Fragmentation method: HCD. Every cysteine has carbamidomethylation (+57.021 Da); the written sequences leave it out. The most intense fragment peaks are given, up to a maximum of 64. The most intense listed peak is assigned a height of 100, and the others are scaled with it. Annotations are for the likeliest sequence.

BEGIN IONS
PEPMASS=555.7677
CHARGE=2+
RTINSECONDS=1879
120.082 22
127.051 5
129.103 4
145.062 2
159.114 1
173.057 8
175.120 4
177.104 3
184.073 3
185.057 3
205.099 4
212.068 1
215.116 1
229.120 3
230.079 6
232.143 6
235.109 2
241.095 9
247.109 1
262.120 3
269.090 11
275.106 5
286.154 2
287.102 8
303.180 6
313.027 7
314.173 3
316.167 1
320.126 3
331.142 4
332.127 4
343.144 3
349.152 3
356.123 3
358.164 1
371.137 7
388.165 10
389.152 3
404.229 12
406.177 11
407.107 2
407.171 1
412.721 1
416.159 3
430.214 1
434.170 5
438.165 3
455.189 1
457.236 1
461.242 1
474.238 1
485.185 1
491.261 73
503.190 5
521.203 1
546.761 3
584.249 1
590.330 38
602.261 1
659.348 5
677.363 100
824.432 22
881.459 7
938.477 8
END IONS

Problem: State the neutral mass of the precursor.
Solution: Evaluating 2 × (m/z − 1.00728) gives 1109.521 Da.

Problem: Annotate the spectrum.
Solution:
mz,ion
175.120,y(1) +R
232.143,y(2) +G
303.180,y(3) +A
404.229,y(4) +T
491.261,y(5) +S
590.330,y(6) +V
677.363,y(7) +S
824.432,y(8) +F
412.721,y(8)^2
881.459,y(9) +G
938.477,y(10) +G
173.057,b(2) +GD
230.079,b(3) +G
287.102,b(4) +G
434.170,b(5) +F
521.203,b(6) +S
215.116,y(2)-NH3
286.154,y(3)-NH3
474.238,y(5)-NH3
659.348,y(7)-H2O
212.068,b(3)-H2O
269.090,b(4)-H2O
416.159,b(5)-H2O
503.190,b(6)-H2O
602.261,b(7)-H2O
145.062,a(2)
406.177,a(5)
546.761,parent-H2O^2
177.104,GF-CO internal
205.099,GF internal
235.109,FS internal
262.120,GGF internal
349.152,GGFS internal
120.082,imm F

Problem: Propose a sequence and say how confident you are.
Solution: GDGGFSVSTAGR, 99%

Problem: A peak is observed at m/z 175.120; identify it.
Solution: The ion observed at m/z 175.120 is y(1). It represents the last residue (R), charge 1+.

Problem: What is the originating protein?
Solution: Protein phosphatase Slingshot homolog 1 (SSH1, Q8WYL5), residues 155 to 166.

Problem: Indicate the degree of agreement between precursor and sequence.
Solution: The calculated value is m/z 555.7624, and the resulting error is +9.6 ppm.